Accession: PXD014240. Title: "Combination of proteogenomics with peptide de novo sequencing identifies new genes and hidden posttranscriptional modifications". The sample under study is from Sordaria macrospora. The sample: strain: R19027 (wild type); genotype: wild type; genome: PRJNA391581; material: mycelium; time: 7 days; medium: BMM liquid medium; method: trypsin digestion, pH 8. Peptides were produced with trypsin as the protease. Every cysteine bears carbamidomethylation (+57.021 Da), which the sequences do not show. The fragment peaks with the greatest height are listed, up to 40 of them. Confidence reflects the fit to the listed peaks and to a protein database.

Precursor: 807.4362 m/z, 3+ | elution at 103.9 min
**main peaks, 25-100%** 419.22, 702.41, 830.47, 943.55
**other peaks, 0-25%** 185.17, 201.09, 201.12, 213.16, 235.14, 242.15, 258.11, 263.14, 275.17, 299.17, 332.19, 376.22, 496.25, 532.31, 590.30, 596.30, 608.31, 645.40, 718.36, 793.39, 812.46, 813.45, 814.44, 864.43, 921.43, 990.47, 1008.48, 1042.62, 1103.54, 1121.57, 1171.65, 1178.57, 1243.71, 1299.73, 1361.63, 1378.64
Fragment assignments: y(3) (275.17) | y(4) (332.19) | y(5) (419.22) | y(6) (532.31) | y(7) (645.40) | y(8) (702.41) | y(9) (830.47) | y(10) (943.55) | y(11) (1042.62) | y(12) (1171.65) | y(14) (1299.73) | y(18)++ (814.44) | b(2) (263.14) | b(3) (376.22) | b(5) (608.31) | b(8) (793.39) | b(9) (864.43) | b(10) (921.43) | b(11) (1008.48) | b(12) (1121.57) | b(13) (1178.57) | b(15) (1378.64) | y(2)-NH3 (201.12) | y(9)-H2O (812.46) | y(9)-NH3 (813.45) | b(5)-H2O (590.30) | b(7)-H2O (718.36) | b(11)-H2O (990.47) | b(12)-H2O (1103.54) | a(2) (235.14) | internal VL-CO (185.17) | internal AE (201.09) | internal VL (213.16) | internal LQ (242.15) | internal GAE (258.11) | internal LQG (299.17)
Top candidate: YVLMTGAGAGSIGAEVLQGLISGGAK
Conf.: 99%
Elemental formula: C106H178N28O34S
Calculated monoisotopic mass: 2419.2781 Da
Precursor error: +3.6 ppm
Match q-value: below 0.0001
Protein: Fatty acid synthase subunit alpha (SMACR_00841, A0A8S8ZM27)
Residues: 204-229
Organism: Sordaria macrospora